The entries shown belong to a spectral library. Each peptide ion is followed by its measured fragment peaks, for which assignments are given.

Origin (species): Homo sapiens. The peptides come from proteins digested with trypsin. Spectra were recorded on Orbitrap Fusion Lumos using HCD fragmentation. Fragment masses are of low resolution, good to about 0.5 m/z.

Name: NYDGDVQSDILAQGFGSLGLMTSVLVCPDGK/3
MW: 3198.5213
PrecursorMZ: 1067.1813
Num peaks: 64
204.2 220 y_2
250.2 175 a_2
278.1 181 b_2
316.0 90
319.1 115 y_3
401.1 127
416.2 728 y_4
444.2 122
501.2 146 y_5-H2O
519.2 999 y_5
520.3 211 y_5 13C
554.7 114
564.9 158
618.3 352 y_6
619.3 89 y_6 13C
647.2 126 b_6-NH3
664.2 176 b_6
702.3 106
731.3 440 y_7
732.3 184 y_7 13C
756.4 112
785.5 91
792.4 102 b_7
830.5 170 y_8
917.4 293 y_9
947.5 103
959.4 88
995.3 122
1001.7 114
1018.5 410 y_10
1019.5 123 y_10 13C
1020.4 97
1044.5 94
1050.9 91
1061.4 97 p-H2O^3+
1064.3 119
1089.5 95 b_10-H2O
1107.5 218 b_10
1108.4 122 b_10 13C
1149.5 447 y_11
1150.5 210 y_11 13C
1189.5 98
1191.0 88
1203.4 102 b_11-NH3
1213.6 86
1220.6 198 b_11
1221.3 102
1239.5 88
1262.6 97 y_12
1274.5 138 b_12-NH3
1275.6 100 b_12-NH3 13C
1291.6 126 b_12 or b_25^2+
1292.6 133
1319.6 646 y_13
1320.7 250 y_13 13C
1321.6 128
1370.9 90
1402.6 92 b_13-NH3
1413.9 93
1419.5 93 b_13
1420.7 91 b_13 13C
1432.7 92 y_14
1476.6 117 b_14
1576.9 117 y_16
Confidence in the match: near certain